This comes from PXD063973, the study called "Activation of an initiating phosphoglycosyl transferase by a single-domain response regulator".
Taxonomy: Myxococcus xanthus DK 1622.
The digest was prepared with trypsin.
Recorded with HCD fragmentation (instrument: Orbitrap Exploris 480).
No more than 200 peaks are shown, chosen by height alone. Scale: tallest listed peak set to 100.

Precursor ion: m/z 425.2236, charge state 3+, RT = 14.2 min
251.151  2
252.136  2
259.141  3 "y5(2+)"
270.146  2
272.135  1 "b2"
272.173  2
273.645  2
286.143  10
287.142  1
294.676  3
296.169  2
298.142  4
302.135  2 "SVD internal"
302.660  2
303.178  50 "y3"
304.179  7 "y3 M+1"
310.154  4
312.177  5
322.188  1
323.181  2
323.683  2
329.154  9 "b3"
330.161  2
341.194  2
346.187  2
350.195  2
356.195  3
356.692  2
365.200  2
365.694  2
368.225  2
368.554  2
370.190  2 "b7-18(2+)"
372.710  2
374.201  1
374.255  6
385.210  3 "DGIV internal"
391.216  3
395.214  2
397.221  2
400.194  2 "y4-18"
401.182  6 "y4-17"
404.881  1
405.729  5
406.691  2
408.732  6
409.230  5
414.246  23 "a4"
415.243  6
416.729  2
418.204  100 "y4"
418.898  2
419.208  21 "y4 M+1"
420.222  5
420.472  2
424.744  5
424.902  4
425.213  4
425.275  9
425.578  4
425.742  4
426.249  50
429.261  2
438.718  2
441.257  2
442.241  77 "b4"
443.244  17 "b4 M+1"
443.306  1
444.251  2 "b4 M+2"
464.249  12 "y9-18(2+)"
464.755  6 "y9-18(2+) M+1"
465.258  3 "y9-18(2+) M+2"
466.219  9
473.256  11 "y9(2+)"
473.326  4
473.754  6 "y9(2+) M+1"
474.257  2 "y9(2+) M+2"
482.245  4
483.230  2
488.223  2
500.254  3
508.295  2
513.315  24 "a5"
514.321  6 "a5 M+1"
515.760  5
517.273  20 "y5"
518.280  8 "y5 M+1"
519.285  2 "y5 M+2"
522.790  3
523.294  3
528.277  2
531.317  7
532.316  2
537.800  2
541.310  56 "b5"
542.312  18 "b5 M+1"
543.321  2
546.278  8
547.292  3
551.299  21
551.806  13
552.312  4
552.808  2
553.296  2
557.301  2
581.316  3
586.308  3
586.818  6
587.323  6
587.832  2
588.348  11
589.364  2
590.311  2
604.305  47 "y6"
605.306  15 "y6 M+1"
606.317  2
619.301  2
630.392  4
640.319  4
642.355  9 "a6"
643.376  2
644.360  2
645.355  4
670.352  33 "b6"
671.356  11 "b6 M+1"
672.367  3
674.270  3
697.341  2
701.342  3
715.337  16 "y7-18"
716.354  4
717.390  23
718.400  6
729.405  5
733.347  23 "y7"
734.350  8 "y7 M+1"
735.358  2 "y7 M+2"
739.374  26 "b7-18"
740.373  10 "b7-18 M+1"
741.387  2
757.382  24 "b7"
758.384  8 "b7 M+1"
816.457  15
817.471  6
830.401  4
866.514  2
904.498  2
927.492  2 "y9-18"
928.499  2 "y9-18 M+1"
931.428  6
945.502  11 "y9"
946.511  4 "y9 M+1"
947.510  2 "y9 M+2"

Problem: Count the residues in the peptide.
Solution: Length: 12 residues.

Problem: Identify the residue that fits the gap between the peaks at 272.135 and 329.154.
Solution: The separation is 57.019, consistent with glycine (G) at residue mass 57.021.

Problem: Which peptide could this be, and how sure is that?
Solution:
1. RDGIVESVDAGR - 0.90
Probably mixed in: TAHVHVVLAEAK (3+, m/z 425.58): b3 310.15, y5 531.32, b5 546.28, y8 866.51